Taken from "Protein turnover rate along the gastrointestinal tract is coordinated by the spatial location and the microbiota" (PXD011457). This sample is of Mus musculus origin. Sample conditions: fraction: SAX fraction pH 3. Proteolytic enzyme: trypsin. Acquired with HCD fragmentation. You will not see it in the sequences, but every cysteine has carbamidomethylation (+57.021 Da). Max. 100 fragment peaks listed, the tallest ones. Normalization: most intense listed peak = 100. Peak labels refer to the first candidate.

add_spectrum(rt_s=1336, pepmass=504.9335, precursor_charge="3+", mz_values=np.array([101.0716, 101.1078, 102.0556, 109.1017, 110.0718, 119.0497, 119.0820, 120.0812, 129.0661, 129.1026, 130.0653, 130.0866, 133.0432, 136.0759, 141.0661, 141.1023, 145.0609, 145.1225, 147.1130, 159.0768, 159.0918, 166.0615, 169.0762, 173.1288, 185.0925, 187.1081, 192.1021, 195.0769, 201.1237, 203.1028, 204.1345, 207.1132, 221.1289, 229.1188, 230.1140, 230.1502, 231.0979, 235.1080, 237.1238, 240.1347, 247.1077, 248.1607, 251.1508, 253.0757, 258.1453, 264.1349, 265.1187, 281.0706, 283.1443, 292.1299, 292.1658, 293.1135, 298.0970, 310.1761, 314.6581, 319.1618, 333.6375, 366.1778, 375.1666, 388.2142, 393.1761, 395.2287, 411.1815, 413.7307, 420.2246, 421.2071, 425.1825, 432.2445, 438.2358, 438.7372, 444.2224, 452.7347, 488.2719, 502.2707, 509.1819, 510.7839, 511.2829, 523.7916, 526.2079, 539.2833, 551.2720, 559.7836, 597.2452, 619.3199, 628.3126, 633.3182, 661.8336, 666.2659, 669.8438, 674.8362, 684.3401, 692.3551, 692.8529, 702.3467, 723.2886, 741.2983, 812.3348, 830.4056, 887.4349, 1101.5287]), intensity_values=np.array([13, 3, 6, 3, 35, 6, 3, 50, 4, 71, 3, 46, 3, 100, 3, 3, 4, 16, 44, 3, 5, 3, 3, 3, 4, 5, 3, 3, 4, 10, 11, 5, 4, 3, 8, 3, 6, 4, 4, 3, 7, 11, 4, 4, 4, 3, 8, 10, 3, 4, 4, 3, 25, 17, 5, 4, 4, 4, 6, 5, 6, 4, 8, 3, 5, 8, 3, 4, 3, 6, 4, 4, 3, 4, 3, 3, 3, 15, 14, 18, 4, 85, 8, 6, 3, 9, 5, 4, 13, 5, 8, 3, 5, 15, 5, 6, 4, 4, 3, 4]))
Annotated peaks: 147.1130 [y1]; 248.1607 [y2]; 395.2287 [y3]; 293.1135 [b2]; 619.3199 [b5]; 388.2142 [b6++]; 452.7347 [b7++]; 502.2707 [b8++]; 559.7836 [b9++]; 633.3182 [b10++]; 129.1026 [y1-H2O]; 130.0866 [y1-NH3]; 230.1502 [y2-H2O]; 438.7372 [y7-H2O++]; 488.2719 [y8-H2O++]; 887.4349 [b7-NH3]; 444.2224 [b7-NH3++]; 1101.5287 [b9-NH3]; 551.2720 [b9-NH3++]; 674.8362 [b11-H2O++]; 265.1187 [a2]; 201.1237 [internal-EV-CO]; 229.1188 [internal-EV]; 101.1078 [K immonium]; 102.0556 [E immonium]; 120.0812 [F immonium]; 136.0759 [Y immonium]
First choice: YERAVREVDFTK
Posterior probability: 99%
Molecular formula: C67H105N19O21; Error: +3.6 ppm; Intensity explained: 52%; Backbone bonds with an ion: 8 of 11; Organism: Mus musculus; Neutral mass: 1511.779 Da
Likely also present: CHLDASGAYTQYK (3+, m/z 505.23): 298.0970 [b2]; 310.1761 [y2]; 411.1815 [b3]; 438.2358 [y3]; 526.2079 [b4]; 539.2833 [y4]; 597.2452 [b5]; 702.3467 [y5]; 741.2983 [b7]; 812.3348 [b8]; 830.4056 [y7]